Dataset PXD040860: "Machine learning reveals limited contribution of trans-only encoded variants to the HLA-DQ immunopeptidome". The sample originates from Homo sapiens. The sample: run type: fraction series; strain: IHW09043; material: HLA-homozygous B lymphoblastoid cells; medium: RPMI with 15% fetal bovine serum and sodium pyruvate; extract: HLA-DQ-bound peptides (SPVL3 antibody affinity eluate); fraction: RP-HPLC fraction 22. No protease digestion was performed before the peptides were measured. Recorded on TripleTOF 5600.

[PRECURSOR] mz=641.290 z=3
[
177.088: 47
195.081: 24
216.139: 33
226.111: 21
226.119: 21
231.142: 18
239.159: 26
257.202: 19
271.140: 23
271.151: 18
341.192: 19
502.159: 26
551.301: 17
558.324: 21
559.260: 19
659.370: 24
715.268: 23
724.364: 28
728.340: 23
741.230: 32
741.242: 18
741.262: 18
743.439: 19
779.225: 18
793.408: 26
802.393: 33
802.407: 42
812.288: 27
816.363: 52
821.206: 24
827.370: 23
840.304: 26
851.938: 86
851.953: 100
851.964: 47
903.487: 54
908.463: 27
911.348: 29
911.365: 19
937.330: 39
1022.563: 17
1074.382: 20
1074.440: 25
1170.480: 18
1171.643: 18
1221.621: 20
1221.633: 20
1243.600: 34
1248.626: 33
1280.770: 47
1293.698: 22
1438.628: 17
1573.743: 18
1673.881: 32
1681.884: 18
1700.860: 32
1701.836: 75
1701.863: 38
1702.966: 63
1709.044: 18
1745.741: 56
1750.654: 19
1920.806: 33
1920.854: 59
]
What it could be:
- QERGQEGAQDCKFPGNTG | 60%
- anything else | 40%
Fragment ions:
mz,ion
177.09,y2+
728.34,b6+
816.36,b15++
1745.74,b16+